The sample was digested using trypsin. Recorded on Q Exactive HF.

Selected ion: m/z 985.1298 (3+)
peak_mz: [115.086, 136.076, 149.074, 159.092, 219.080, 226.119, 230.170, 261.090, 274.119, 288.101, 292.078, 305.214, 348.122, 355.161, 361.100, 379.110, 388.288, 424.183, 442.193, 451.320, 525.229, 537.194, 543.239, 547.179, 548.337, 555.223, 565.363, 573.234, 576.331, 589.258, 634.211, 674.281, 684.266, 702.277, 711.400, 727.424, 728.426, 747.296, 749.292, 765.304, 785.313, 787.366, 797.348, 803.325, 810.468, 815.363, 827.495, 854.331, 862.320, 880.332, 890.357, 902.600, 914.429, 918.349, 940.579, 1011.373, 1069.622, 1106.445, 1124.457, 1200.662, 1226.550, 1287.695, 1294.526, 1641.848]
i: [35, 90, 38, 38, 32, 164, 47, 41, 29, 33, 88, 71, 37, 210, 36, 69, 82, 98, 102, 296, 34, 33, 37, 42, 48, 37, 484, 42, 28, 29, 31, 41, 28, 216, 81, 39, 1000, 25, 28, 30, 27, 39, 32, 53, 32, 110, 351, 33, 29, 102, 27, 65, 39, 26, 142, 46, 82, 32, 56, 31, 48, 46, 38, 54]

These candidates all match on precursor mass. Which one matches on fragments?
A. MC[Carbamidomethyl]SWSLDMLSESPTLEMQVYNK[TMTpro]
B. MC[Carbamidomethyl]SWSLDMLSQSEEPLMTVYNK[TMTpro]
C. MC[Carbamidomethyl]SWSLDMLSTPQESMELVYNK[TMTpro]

Answer: C

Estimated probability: 0.99
Fragment matches: [(728.426, "y3+"), (565.363, "y2+"), (827.495, "y4+"), (451.320, "y1+"), (702.277, "internal PQESME"), (355.161, "internal PQE"), (226.119, "internal PQ"), (940.579, "y5+"), (442.193, "internal PQES"), (880.332, "b7+"), (136.076, "imm(Y)"), (292.078, "b2+"), (1069.622, "y6+"), (711.400, "y3-NH3+"), (305.214, "tag ion"), (379.110, "b3+"), (1124.457, "b9+"), (1641.848, "y11+"), (548.337, "y2-NH3+"), (1287.695, "y8+"), (1011.373, "b8+"), (547.179, "b4-H2O+"), (573.234, "internal PQESM"), (261.090, "internal ME"), (1294.526, "b11-H2O+"), (159.092, "imm(W)"), (348.122, "internal ESM"), (361.100, "b3-H2O+"), (1106.445, "b9-H2O+"), (219.080, "internal SM"), (810.468, "y4-NH3+"), (634.211, "b5-H2O+"), (1200.662, "y7+"), (765.304, "b6+"), (862.320, "b7-H2O+"), (274.119, "internal SW"), (747.296, "b6-H2O+")]